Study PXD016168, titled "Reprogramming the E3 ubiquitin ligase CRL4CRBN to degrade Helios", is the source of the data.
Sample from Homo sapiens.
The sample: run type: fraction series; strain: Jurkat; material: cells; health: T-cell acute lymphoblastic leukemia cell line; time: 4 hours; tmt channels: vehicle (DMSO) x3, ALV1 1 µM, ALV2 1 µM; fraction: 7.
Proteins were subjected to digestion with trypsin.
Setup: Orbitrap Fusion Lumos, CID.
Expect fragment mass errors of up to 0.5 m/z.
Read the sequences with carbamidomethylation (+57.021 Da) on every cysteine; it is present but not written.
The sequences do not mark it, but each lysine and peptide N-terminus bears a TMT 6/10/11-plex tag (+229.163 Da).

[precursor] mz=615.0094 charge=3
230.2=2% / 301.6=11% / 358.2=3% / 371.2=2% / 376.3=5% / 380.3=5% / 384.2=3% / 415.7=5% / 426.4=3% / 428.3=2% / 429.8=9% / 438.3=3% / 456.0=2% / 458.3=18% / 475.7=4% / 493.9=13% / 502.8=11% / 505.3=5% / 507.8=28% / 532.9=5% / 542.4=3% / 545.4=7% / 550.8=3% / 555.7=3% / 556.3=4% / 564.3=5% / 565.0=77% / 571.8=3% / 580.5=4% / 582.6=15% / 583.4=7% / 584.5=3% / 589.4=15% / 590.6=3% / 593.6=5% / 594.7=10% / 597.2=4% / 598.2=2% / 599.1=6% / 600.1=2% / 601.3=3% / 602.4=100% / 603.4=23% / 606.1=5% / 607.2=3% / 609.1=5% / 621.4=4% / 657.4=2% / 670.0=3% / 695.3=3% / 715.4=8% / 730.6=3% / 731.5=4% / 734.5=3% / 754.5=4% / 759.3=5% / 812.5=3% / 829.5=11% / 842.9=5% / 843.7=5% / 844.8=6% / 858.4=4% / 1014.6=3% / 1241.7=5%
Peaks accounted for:
y3	602.4
b9++	565.0
b8++	507.8
y3 isotope	603.4
b7++	458.3
y3++	301.6
y5	829.5
b6++	429.8
y4	715.4
y1	376.3
y2	505.3
b5	759.3
b10	1241.7
b5++	380.3
b10++	621.4
b6	858.4
b8	1014.6
y5-NH3	812.5
b12++	734.5
b11++	670.0
b2	438.3
Leading candidate: AHSSM[+15.9949]VGVNLPQ[+0.9840]K
Confidence in the match: 99%
PTMs: oxidation on M5 and deamidation on Q12
Formula: C74[13C]8H137N19[15N]2O24S
Calculated mass: 1842.0075 Da
Precursor mass error: -0.6 ppm
Intensity explained: 61%
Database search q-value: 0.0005
Taxon: Homo sapiens
Measured neutral mass: 1842.006 Da